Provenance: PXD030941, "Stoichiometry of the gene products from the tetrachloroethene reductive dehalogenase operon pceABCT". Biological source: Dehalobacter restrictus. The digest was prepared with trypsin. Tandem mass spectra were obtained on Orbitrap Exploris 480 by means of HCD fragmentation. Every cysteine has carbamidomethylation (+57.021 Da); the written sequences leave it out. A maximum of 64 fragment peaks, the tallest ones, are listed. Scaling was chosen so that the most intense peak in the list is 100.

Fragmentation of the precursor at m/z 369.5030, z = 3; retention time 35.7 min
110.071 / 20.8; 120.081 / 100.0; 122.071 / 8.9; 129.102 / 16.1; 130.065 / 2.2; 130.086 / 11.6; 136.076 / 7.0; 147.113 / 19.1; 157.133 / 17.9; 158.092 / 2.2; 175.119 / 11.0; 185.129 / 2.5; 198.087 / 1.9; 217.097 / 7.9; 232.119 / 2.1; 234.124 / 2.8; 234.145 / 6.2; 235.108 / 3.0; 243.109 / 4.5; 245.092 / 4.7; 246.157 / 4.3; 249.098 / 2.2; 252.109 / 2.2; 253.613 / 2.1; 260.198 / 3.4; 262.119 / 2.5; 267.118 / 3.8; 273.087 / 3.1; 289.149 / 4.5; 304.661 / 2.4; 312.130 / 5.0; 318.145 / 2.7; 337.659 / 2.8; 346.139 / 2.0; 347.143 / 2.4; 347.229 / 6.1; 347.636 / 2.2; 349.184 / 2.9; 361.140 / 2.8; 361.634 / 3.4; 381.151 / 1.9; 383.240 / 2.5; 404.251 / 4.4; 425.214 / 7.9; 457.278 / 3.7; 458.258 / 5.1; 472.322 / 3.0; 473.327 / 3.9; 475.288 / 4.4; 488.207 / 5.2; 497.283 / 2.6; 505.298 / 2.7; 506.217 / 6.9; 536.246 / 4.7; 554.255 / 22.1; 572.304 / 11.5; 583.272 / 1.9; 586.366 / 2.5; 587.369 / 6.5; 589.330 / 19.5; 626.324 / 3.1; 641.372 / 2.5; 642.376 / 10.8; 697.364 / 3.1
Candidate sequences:
1. M[+15.9949]DFAENHVK (99%)
Formula: C47H71N13O16S
Calculated monoisotopic mass: 1105.4862 Da
Precursor error: +0.8 ppm
Intensity explained: 41%
Cleavages seen: 5 of 8
Protein match: Chemotaxis protein (GQ588_03170, A0A857DFY5)
Taxon: Dehalobacter restrictus
Precursor neutral mass: 1105.487 Da
Stretches of unproven order: M1-F3, H7-V8
Assignments:
- 110.071: Imm-H
- 120.081: Imm-F
- 129.102: y1-H2O+
- 130.086: y1-NH3+
- 147.113: y1+
- 304.661: y5-H2O++
- 346.139: b3-CH4SO+
- 349.184: y6++
- 381.151: int. ENH
- 383.240: y3+
- 497.283: y4+
- 626.324: y5+
- 697.364: y6+